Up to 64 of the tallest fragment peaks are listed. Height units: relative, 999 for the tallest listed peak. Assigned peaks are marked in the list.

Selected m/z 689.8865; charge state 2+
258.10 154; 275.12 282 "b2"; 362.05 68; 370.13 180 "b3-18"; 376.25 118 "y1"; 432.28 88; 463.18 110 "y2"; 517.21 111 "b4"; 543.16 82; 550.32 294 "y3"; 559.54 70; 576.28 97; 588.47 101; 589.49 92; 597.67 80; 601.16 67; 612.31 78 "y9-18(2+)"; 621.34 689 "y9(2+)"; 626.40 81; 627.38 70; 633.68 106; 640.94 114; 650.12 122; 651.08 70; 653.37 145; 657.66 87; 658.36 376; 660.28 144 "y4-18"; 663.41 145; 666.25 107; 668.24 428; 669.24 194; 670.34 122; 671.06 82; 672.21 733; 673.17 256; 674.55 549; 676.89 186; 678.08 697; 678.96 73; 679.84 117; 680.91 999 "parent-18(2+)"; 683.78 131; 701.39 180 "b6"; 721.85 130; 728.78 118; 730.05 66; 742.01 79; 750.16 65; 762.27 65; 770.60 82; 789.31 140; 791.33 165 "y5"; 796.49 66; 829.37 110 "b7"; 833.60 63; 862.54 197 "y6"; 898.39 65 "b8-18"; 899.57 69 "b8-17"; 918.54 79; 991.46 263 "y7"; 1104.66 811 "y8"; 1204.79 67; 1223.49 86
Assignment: HHLEALQSSK[+229.1629]
Reliability: firm
Lower-ranked matches: n/a
Mods: a TMT 6/10/11-plex tag on K10; Precursor error: +1.2 ppm; Explained intensity: 41%; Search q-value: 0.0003; Source protein: Amphiphysin (AMPH, P49418); Location: 150-159; Organism: Homo sapiens; Observed mass: 1377.758 Da; Residues whose order the peaks leave open: none

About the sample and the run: Organism of origin: Homo sapiens. Protein cleavage by trypsin. Instrument = Orbitrap Fusion; fragmentation = CID. Fragment tolerance: 0.5 m/z.